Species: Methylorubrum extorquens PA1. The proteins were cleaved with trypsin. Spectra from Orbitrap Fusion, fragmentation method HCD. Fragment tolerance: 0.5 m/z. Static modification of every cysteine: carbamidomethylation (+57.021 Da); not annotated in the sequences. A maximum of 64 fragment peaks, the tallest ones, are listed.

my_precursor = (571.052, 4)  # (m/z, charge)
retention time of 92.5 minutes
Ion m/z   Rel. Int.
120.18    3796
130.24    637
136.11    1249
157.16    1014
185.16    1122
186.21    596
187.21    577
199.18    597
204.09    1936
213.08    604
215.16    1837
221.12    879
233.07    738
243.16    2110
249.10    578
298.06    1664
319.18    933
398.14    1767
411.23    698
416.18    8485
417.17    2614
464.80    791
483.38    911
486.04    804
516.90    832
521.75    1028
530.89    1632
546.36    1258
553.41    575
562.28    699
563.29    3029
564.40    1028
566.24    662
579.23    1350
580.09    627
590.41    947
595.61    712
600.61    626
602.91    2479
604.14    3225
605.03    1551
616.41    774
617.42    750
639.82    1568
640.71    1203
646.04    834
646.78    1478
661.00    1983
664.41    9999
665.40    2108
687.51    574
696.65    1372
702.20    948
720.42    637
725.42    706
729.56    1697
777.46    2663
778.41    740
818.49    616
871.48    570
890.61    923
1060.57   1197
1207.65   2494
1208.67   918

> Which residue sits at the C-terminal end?
K (lysine).

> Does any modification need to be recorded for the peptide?
No reportable modification.

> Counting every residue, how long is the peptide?
20 amino acid residues.

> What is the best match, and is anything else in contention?
IEYDPNRTAFIALITFPDGK [99%]

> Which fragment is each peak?
120.18 imm F | 130.24 y(1)-NH3 | 136.11 imm Y | 204.09 y(2) | 215.16 a(2) | 243.16 b(2) | 319.18 y(3) | 398.14 y(4)-H2O | 416.18 y(4) | 417.17 y(4) isotope | 530.89 b(9)(2+) | 546.36 y(5)-NH3 | 563.29 y(5) | 564.40 y(5) isotope | 590.41 a(5) | 604.14 b(10)(2+) | 646.78 y(12)(2+) | 661.00 b(11)(2+) | 664.41 y(6) | 665.40 y(6) isotope | 687.51 b(12)-H2O(2+) | 696.65 b(12)(2+) | 777.46 y(7) | 778.41 y(7) isotope | 871.48 b(7)-NH3 | 890.61 y(8) | 1060.57 b(9) | 1207.65 b(10) | 1208.67 b(10) isotope

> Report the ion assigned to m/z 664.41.
The peak at m/z 664.41 comes from y(6), that is, the last 6 residues (TFPDGK), charge 1+.